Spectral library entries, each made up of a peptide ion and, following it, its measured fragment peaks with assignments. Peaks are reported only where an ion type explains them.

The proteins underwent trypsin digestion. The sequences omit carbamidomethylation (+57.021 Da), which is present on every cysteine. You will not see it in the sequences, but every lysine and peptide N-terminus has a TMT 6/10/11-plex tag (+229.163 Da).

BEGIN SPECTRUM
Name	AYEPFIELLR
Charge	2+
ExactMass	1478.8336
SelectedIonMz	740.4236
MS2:
230.169,"100" (whole tag);
175.118,"68" (y1+);
593.311,"66" (b3+);
837.431,"63" (b5+);
887.532,"48" (y7+);
301.206,"44" (b1+);
120.081,"37" (F immonium);
401.285,"31" (y3+);
273.211,"26" (a1+);
464.269,"24" (b2+);
1079.556,"24" (b7+);
136.075,"20" (Y immonium);
245.127,"17" (int. PF);
565.317,"17" (a3+);
1179.636,"17" (y9+);
487.253,"15" (int. EPFI);
158.092,"14" (y1-NH3+);
950.515,"14" (b6+);
809.436,"12" (a5+);
243.133,"9" (int. IE);
271.175,"9" (y2-NH3+);
358.210,"8" (int. PFI);
436.275,"8" (a2+);
1016.572,"8" (y8+);
1192.641,"8" (b8+);
112.087,"7" (R-NH3 immonium);
600.338,"7" (int. PFIEL);
217.133,"7" (int. PF-CO);
215.139,"6" (int. IE-CO);
922.519,"6" (a6+);
199.180,"6" (int. LL-CO);
288.202,"6" (y2+);
356.216,"6" (int. IEL);
293.111,"6" (int. YE);
870.500,"5" (y7-NH3+);
227.102,"5" (int. EP);
690.362,"4" (b4+);
227.173,"4" (int. LL);
384.260,"4" (y3-NH3+);
157.108,"4" (y1-H2O+);
199.107,"4" (int. EP-CO);
713.422,"3" (int. PFIELL)
END SPECTRUM
Estimated probability: 99%

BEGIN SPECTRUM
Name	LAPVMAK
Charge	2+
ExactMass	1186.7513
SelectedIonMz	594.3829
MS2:
230.170,"100" (whole tag);
343.254,"58" (b1+);
414.291,"44" (b2+);
774.472,"44" (y5+);
315.258,"32" (a1+);
376.275,"31" (y1+);
578.352,"24" (y3+);
845.508,"23" (y6+);
447.312,"21" (y2+);
386.295,"12" (a2+);
610.412,"8" (b4+);
741.453,"6" (b5+);
197.128,"6" (int. PV);
677.422,"6" (y4+);
169.134,"5" (int. PV-CO);
582.416,"4" (a4+);
328.168,"4" (int. PVM);
399.205,"3" (int. APVM);
812.489,"3" (b6+);
268.165,"3" (int. APV);
169.097,"3" (int. AP);
511.340,"2" (b3+);
141.102,"2" (int. AP-CO)
END SPECTRUM
Estimated probability: 99%

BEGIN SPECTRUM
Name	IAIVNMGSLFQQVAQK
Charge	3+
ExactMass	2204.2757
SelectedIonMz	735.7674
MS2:
575.369,"100" (y3+);
230.169,"85" (whole tag);
740.484,"78" (b5+);
120.081,"76" (F immonium);
376.275,"64" (y1+);
527.374,"47" (b3+);
504.333,"45" (y2+);
674.437,"44" (y4+);
626.442,"33" (b4+);
997.566,"32" (b8-H2O+);
1015.578,"29" (b8+);
414.290,"26" (b2+);
276.134,"16" (int. FQ);
802.497,"15" (y5+);
343.253,"14" (b1+);
871.523,"13" (b6+);
928.542,"12" (b7+);
487.306,"11" (y2-NH3+);
1110.649,"8" (b9-H2O+);
200.139,"8" (int. QV-CO);
785.472,"7" (y5-NH3+);
257.124,"6" (int. QQ);
315.258,"6" (a1+);
987.583,"6" (a8+);
246.090,"6" (int. NM);
930.555,"6" (y6+);
1129.665,"6" (b9+ isotope);
240.134,"5" (int. GSL-H2O);
1128.662,"5" (b9+);
214.118,"5" (int. VN);
404.192,"5" (int. FQQ);
201.123,"5" (int. SL);
913.534,"4" (y6-NH3+);
258.144,"4" (int. GSL);
299.170,"4" (int. QVA);
1077.622,"4" (y7+);
183.113,"4" (int. SL-H2O);
228.133,"4" (int. QV);
558.341,"3" (y3-NH3+);
143.117,"3" (int. VA-CO);
171.113,"3" (int. VA)
END SPECTRUM
Estimated probability: 99%

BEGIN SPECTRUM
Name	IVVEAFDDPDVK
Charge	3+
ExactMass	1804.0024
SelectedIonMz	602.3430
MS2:
376.275,"100" (y1+);
120.081,"82" (F immonium);
670.433,"67" (b4+);
475.343,"62" (y2+);
230.170,"49" (whole tag);
442.322,"44" (b2+);
590.370,"42" (y3+);
687.423,"41" (y4+);
741.471,"40" (b5+);
541.391,"32" (b3+);
343.254,"28" (b1+);
213.087,"25" (int. DP);
344.215,"19" (y4++);
315.259,"14" (a1+);
185.092,"11" (int. DP-CO);
263.103,"9" (int. FD);
1118.587,"8" (b8+);
642.437,"7" (a4+);
191.118,"7" (int. AF-CO);
414.326,"6" (a2+);
1003.558,"6" (b7+);
328.113,"6" (int. DDP);
378.128,"6" (int. FDD);
513.394,"5" (a3+);
713.475,"5" (a5+);
219.112,"4" (int. AF);
312.155,"3" (int. PDV);
888.541,"3" (b6+);
802.452,"3" (y5+);
334.139,"3" (int. AFD);
572.360,"2" (y3-H2O+);
723.457,"2" (b5-H2O+);
1100.576,"2" (b8-H2O+);
235.107,"2" (int. FD-CO);
449.164,"2" (int. AFDD);
229.118,"2" (int. VE);
359.249,"2" (y1-NH3+);
201.123,"1" (int. VE-CO)
END SPECTRUM
Estimated probability: 99%

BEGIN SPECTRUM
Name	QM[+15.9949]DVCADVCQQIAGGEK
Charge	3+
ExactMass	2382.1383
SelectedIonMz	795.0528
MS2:
690.397,"100" (y5+);
619.360,"78" (y4+);
230.170,"58" (whole tag);
1065.451,"51" (b7+);
376.275,"44" (y1+);
719.358,"43" (b4+);
289.096,"30" (int. CQ);
803.480,"28" (y6+);
1001.453,"25" (b7-CH4SO+);
562.338,"25" (y3+);
1164.520,"24" (b8+);
133.043,"23" (C(cam) immonium);
620.291,"23" (b3+);
347.101,"21" (int. CAD);
417.153,"17" (int. CQQ);
879.386,"15" (b5+);
556.292,"13" (b3-CH4SO+);
1100.518,"11" (b8-CH4SO+);
950.424,"10" (b6+);
257.124,"9" (int. QQ);
505.317,"9" (y2+);
655.359,"8" (b4-CH4SO+);
358.228,"7" (b1+);
913.536,"7" (y7-H2O+);
815.391,"6" (b5-CH4SO+);
931.535,"6" (y7+);
260.106,"5" (int. VC);
914.515,"5" (y7-NH3+);
1324.544,"5" (b9+);
505.264,"4" (b2+);
487.307,"4" (y2-H2O+);
446.170,"3" (int. DVCA);
232.075,"3" (int. CA);
886.429,"3" (b6-CH4SO+);
1042.572,"3" (y8-NH3+);
330.234,"3" (a1+)
END SPECTRUM
Estimated probability: 99%

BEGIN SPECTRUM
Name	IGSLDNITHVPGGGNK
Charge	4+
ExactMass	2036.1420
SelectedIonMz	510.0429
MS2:
110.071,"100" (H immonium);
230.169,"63" (whole tag);
376.275,"53" (y1+);
661.380,"27" (y5+);
758.433,"26" (y6+);
829.457,"13" (b6+);
379.719,"12" (y6++);
604.361,"12" (y4+);
1043.589,"11" (b8+);
490.318,"10" (y2+);
1025.578,"9" (b8-H2O+);
155.081,"9" (int. PG);
590.826,"9" (b9++);
487.306,"9" (b3+);
338.181,"8" (int. THV);
715.417,"8" (b5+);
212.102,"6" (int. PGG);
239.113,"6" (int. TH);
547.339,"6" (y3+);
473.289,"6" (y2-NH3+);
644.352,"6" (y5-NH3+);
741.405,"6" (y6-NH3+);
343.252,"5" (b1+);
237.133,"5" (int. HV);
269.124,"5" (int. PGGG);
211.118,"5" (int. TH-CO);
942.542,"5" (b7+);
459.312,"4" (a3+);
209.139,"4" (int. HV-CO);
400.274,"4" (b2+);
812.432,"4" (b6-NH3+);
582.321,"4" (b9-H2O++ isotope);
581.822,"3" (b9-H2O++);
228.134,"3" (int. NI);
914.546,"3" (a7+);
221.103,"3" (int. TH-H2O);
315.257,"2" (a1+)
END SPECTRUM
Estimated probability: 99%